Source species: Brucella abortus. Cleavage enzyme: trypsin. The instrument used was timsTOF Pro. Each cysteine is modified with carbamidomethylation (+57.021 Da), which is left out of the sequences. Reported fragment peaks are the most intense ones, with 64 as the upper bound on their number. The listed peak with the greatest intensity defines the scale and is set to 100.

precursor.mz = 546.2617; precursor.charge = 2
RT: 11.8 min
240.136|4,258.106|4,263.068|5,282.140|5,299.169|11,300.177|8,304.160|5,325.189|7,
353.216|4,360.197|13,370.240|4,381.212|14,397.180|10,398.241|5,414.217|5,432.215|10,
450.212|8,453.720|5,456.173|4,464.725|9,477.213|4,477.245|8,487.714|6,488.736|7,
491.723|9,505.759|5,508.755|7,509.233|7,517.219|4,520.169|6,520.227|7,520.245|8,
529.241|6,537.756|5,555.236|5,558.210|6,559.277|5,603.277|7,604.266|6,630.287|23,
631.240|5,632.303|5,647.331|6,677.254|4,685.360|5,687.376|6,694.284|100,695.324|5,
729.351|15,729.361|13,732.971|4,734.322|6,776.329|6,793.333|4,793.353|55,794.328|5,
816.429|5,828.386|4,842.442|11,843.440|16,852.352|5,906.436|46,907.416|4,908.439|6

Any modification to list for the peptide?
Yes. Reportable: oxidation on M5.

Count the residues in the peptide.
Peptide length = 9 residues.

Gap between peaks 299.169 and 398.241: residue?
They sit 99.072 apart, and that matches valine (V) (residue mass 99.068).

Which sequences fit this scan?
GQLVM(ox)DQER
Confidence in the match: 99%
Alternatives: none close

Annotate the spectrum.
263.068 M(ox)D internal, 299.169 b3, 304.160 y2, 360.197 LVM(ox) internal, 381.212 b4-NH3, 397.180 y6(2+), 398.241 b4, 432.215 y3, 453.720 y7(2+), 509.233 y8-NH3(2+), 520.169 M(ox)DQE internal, 529.241 y4-H2O, 630.287 y5-CH4SO, 677.254 y5-NH3, 694.284 y5, 729.351 y6-CH4SO, 776.329 y6-NH3, 793.353 y6, 842.442 y7-CH4SO, 906.436 y7

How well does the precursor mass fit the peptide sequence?
The m/z calculates to 546.2611, so the error is +1.0 ppm.

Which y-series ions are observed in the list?
y2, y3, y5, y6 and y7.